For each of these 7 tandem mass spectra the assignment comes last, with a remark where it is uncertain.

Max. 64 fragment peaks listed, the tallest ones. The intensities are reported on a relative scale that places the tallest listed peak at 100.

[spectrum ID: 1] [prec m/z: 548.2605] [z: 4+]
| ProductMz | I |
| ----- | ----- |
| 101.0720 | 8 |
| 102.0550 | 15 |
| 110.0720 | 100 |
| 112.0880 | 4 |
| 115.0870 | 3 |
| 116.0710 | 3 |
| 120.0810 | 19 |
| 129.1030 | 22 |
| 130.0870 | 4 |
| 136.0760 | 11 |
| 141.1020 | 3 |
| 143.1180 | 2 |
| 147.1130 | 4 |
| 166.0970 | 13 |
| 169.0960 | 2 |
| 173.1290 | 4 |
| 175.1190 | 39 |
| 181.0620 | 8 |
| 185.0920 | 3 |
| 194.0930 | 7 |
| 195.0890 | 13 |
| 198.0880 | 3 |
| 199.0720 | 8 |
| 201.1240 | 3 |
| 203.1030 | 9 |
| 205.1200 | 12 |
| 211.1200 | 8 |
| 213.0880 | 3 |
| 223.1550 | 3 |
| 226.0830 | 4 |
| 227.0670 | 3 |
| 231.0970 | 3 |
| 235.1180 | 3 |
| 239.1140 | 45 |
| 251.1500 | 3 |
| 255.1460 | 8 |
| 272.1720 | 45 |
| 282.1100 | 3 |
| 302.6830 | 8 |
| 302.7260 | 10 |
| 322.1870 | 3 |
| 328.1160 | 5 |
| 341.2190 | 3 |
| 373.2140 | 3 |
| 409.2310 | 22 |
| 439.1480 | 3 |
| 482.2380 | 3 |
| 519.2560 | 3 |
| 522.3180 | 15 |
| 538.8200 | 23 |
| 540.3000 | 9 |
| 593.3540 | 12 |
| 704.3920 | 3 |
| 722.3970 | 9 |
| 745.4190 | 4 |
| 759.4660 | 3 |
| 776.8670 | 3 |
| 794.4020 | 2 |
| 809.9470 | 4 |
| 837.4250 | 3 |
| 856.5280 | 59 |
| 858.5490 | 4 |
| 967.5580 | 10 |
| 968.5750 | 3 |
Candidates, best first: {"QDTEETVRKS[+79.9663]VDEALHPR": "60%", "QDTEET[+79.9663]VRKSVDEALHPR": "40%"}
The site of the modification is ambiguous.
Annotated peaks, assuming the first: 110.0720 [immonium H], 272.1720 [y(2)], 175.1190 [y(1)], 409.2310 [y(3)], 102.0550 [immonium E], 522.3180 [y(4)], 593.3540 [y(5)], 205.1200 [y(3)²⁺], 203.1030 [TE-CO internal], 722.3970 [y(6)], 255.1460 [y(2)-NH3], 101.0720 [a(1)], 328.1160 [b(3)-NH3], 809.9470 [y(14)-H3PO4²⁺], 745.4190 [y(13)-H3PO4²⁺], 173.1290 [TV-CO internal], 112.0880 [immonium R-NH3], 226.0830 [b(2)-H2O], 227.0670 [b(2)-NH3], 231.0970 [TE internal], 704.3920 [y(6)-H2O], 251.1500 [LH internal], 201.1240 [TV internal], 235.1180 [HP internal], 213.0880 [TE-H2O internal], 837.4250 [y(7)], 322.1870 [ALH internal], 223.1550 [LH-CO internal], 794.4020 [y(13)²⁺]

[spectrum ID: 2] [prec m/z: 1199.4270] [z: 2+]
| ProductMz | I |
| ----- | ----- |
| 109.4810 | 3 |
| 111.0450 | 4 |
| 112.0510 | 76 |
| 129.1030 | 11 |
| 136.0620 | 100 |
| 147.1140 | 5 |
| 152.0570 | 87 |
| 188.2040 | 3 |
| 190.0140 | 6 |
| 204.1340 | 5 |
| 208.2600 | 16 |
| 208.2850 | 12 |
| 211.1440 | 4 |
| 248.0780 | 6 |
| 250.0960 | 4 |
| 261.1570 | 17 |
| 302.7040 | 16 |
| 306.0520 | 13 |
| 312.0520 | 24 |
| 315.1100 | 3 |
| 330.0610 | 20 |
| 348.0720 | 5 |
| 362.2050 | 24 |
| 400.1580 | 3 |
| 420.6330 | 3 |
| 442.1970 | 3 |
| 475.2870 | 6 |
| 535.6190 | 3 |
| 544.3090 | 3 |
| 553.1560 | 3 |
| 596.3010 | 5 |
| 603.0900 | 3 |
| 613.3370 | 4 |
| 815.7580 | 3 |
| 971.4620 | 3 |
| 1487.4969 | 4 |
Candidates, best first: {"IPTNEDS[+79.9663]DDDEDENSS[+79.9663]ITGGK": "25%", "IPT[+79.9663]NEDSDDDEDENSS[+79.9663]ITGGK": "25%", "IPTNEDSDDDEDENS[+79.9663]S[+79.9663]ITGGK": "15%", "IPTNEDS[+79.9663]DDDEDENS[+79.9663]SITGGK": "10%"}
The site of the modification is ambiguous.
Annotated peaks, assuming the first: 362.2050 [y(4)], 261.1570 [y(3)], 129.1030 [y(1)-H2O], 475.2870 [y(5)], 204.1340 [y(2)], 147.1140 [y(1)], 211.1440 [b(2)], 544.3090 [y(6)-H3PO4]

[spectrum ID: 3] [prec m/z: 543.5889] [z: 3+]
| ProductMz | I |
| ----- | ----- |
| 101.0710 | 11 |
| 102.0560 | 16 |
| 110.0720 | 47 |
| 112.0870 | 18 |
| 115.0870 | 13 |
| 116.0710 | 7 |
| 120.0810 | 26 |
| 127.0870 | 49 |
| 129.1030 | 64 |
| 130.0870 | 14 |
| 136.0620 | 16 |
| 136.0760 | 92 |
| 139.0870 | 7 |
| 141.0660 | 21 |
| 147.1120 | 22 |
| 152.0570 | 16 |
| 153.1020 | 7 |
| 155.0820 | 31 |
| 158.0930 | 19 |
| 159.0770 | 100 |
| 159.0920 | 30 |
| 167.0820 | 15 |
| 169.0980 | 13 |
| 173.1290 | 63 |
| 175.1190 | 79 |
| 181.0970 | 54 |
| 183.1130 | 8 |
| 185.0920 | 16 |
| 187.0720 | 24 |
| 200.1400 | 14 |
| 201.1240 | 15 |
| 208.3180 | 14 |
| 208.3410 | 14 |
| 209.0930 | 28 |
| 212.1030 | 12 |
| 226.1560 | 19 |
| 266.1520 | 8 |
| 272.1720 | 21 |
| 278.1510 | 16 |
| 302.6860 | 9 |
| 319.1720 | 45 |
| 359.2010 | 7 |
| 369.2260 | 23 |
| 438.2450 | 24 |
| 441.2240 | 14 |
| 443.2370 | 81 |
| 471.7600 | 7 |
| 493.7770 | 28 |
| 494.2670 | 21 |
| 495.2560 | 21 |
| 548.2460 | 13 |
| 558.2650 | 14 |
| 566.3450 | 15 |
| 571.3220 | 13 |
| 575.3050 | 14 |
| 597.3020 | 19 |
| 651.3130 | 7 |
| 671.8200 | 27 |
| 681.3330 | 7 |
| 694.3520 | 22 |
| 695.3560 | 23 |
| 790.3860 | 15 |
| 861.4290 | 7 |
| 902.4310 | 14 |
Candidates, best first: {"TVSIT[+79.9663]STTTVDPNGR": "15%", "TVSITSTT[+79.9663]TVDPNGR": "15%", "TVSITS[+79.9663]TTTVDPNGR": "15%", "TVS[+79.9663]ITSTTTVDPNGR": "15%"}
The site of the modification is ambiguous.
Annotated peaks, assuming the first: 443.2370 [y(4)], 175.1190 [y(1)], 173.1290 [a(2)], 158.0930 [y(1)-NH3], 112.0870 [immonium R-NH3], 201.1240 [b(2)], 558.2650 [y(5)], 183.1130 [b(2)-H2O]

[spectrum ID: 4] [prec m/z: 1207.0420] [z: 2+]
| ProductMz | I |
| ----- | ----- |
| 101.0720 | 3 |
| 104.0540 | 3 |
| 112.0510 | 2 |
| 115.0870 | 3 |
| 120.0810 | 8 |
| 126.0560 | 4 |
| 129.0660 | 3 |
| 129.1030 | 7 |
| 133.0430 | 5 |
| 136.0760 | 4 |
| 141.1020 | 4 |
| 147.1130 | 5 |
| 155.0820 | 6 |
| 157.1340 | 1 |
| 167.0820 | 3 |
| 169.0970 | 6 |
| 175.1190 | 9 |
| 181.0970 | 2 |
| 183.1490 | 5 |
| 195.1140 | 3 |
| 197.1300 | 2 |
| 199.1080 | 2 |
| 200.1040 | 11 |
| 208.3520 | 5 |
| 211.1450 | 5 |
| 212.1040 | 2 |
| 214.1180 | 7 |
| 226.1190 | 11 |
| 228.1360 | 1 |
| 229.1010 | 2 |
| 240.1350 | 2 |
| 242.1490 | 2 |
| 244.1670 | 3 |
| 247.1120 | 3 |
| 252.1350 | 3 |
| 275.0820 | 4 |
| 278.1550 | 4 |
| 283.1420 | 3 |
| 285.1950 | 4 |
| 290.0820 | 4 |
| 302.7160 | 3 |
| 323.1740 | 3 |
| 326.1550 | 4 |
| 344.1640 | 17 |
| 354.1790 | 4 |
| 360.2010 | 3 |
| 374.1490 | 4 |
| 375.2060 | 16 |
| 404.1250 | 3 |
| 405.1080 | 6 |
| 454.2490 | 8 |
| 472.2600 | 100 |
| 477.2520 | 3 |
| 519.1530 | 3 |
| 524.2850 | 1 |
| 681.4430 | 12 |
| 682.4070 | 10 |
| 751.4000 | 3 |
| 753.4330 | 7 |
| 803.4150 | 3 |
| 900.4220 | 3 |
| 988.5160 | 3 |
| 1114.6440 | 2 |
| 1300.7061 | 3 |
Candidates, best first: {"VNC[+57.0215]EDNTS[+79.9663]LGEFTLAPIPPMK": "65%", "VNC[+57.0215]EDNT[+79.9663]SLGEFTLAPIPPMK": "30%"}
The site of the modification is ambiguous.
Annotated peaks, assuming the first: 472.2600 [y(4)], 375.2060 [y(3)], 682.4070 [y(6)], 120.0810 [immonium F], 454.2490 [y(4)-H2O], 129.1030 [y(1)-H2O], 753.4330 [y(7)], 214.1180 [b(2)], 405.1080 [C[+57.0215]ED internal], 169.0970 [AP internal], 133.0430 [immonium C(cam)], 147.1130 [y(1)], 183.1490 [PI-CO internal], 211.1450 [PI internal], 278.1550 [y(2)], 290.0820 [C[+57.0215]E internal], 374.1490 [b(3)], 275.0820 [NC[+57.0215] internal], 141.1020 [AP-CO internal], 326.1550 [PPM internal], 104.0540 [immonium M], 1300.7061 [y(12)], 195.1140 [PP internal], 519.1530 [NC[+57.0215]ED internal], 404.1250 [NC[+57.0215]E internal], 1114.6440 [y(10)], 229.1010 [PM internal]

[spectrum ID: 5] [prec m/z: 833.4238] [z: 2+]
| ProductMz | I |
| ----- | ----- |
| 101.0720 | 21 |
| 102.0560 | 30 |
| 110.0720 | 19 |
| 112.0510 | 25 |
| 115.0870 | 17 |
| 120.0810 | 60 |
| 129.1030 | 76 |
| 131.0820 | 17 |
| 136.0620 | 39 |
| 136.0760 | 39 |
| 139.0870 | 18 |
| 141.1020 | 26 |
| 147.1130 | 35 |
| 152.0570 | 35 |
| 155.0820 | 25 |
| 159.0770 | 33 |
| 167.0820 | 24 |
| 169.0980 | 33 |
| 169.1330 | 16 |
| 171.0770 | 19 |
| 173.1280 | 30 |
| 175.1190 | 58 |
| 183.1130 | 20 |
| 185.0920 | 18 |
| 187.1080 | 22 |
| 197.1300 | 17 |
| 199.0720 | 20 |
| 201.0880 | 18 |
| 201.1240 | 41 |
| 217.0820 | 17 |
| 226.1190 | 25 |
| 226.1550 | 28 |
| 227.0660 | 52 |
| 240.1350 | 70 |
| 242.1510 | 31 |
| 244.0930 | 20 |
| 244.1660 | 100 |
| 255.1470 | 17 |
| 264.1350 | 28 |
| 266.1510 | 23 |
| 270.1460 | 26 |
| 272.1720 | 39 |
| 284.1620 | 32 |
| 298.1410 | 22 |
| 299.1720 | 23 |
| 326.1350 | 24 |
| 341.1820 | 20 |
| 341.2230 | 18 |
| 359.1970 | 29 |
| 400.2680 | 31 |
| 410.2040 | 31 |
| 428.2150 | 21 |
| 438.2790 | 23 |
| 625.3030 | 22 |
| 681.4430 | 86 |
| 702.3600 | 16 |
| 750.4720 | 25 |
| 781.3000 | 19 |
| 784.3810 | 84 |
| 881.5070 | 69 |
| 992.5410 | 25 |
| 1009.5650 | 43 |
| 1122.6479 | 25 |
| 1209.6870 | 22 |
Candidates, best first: {"ASVTSIQMS[+79.9663]PALRPK": "99%"}
Annotated peaks: 244.1660 [y(2)], 681.4430 [y(6)], 129.1030 [y(1)-H2O], 240.1350 [b(3)-H2O], 881.5070 [y(8)-H3PO4], 1009.5650 [y(9)-H3PO4], 147.1130 [y(1)], 159.0770 [b(2)], 400.2680 [y(3)], 359.1970 [b(4)], 226.1550 [y(2)-H2O], 750.4720 [y(7)-H3PO4], 1122.6479 [y(10)-H3PO4], 1209.6870 [y(11)-H3PO4], 428.2150 [b(5)-H2O], 101.0720 [immonium Q], 341.1820 [b(4)-H2O], 131.0820 [a(2)]

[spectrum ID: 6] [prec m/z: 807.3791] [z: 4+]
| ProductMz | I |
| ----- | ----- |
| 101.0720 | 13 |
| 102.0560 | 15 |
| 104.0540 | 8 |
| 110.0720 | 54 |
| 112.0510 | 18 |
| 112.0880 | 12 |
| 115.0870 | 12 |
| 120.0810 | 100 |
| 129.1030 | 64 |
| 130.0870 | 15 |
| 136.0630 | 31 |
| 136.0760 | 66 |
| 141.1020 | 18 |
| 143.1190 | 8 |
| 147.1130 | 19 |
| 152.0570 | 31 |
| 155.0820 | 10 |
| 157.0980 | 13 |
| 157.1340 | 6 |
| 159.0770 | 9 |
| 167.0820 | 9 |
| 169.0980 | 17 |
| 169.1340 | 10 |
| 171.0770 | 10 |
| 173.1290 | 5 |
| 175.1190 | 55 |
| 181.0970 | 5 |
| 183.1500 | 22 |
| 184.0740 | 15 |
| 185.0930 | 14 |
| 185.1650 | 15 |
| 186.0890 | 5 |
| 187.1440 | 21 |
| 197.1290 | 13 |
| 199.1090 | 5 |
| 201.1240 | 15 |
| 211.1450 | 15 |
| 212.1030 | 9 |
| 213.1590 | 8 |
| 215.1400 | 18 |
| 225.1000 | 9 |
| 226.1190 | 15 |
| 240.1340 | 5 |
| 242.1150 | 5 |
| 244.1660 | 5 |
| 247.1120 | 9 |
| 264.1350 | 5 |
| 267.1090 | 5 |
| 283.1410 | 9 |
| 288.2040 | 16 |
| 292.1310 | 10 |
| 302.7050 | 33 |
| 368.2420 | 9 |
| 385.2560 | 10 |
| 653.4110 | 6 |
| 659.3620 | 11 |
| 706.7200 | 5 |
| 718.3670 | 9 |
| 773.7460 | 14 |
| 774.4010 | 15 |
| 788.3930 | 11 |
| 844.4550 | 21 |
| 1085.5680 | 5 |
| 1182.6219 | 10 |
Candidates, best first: {"ITSNNGQPSDRPPHFQTS[+79.9663]PPTLDFSHLR": "60%", "ITSNNGQPSDRPPHFQT[+79.9663]SPPTLDFSHLR": "15%", "ITSNNGQPS[+79.9663]DRPPHFQTSPPTLDFSHLR": "5%", "ITS[+79.9663]NNGQPSDRPPHFQTSPPTLDFSHLR": "5%"}
The site of the modification is ambiguous.
Annotated peaks, assuming the first: 120.0810 [immonium F], 175.1190 [y(1)], 110.0720 [immonium H], 187.1440 [a(2)], 215.1400 [b(2)], 288.2040 [y(2)], 774.4010 [y(6)], 101.0720 [immonium Q], 197.1290 [b(2)-H2O], 112.0880 [immonium R-NH3], 659.3620 [y(5)], 1182.6219 [y(10)], 283.1410 [GQP internal], 1085.5680 [y(9)]

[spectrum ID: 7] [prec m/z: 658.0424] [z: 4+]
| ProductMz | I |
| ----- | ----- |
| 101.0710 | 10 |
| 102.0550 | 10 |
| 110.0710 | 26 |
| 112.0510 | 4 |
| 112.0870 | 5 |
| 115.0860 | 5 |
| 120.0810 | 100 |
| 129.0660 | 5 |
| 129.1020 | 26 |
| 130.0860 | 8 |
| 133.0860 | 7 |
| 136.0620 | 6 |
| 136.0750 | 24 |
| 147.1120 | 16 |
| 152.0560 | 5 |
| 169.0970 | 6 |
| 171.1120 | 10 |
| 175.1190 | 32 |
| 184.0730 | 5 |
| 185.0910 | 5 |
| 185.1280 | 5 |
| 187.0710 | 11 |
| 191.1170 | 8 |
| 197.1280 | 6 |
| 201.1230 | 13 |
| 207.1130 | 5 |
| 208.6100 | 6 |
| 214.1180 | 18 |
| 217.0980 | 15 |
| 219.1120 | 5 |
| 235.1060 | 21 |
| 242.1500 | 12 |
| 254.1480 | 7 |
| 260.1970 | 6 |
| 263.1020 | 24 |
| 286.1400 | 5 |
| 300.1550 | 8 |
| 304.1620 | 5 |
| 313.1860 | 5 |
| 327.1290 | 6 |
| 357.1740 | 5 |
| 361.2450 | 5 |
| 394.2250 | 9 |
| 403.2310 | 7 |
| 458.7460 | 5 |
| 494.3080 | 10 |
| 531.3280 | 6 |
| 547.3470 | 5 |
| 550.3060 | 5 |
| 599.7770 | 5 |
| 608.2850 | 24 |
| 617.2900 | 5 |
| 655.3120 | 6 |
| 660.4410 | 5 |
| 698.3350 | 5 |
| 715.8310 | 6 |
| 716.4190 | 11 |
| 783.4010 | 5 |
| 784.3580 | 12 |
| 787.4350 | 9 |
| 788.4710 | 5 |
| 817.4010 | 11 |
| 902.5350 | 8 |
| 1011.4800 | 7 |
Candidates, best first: {"FDLGALM[+15.9949]SLHGES[+79.9663]GSDEAGQKVER": "50%", "FDLGALM[+15.9949]SLHGESGS[+79.9663]DEAGQKVER": "40%"}
The site of the modification is ambiguous.
Annotated peaks, assuming the first: 120.0810 [immonium F], 175.1190 [y(1)], 110.0710 [immonium H], 263.1020 [b(2)], 235.1060 [a(2)], 242.1500 [LGA internal], 784.3580 [y(15)-H3PO4²⁺], 101.0710 [immonium Q], 102.0550 [immonium E], 787.4350 [y(7)], 394.2250 [y(7)²⁺], 403.2310 [y(3)], 715.8310 [y(14)-H3PO4²⁺], 531.3280 [y(4)], 304.1620 [y(2)], 458.7460 [y(8)²⁺], 286.1400 [DLG internal], 112.0870 [immonium R-NH3]

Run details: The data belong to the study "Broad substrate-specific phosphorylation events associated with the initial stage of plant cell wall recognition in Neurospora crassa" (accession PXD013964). This sample is of Neurospora crassa origin. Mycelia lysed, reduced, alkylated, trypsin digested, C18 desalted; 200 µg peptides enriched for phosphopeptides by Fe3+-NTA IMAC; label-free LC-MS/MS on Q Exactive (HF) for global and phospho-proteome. Protein digestion was performed with trypsin.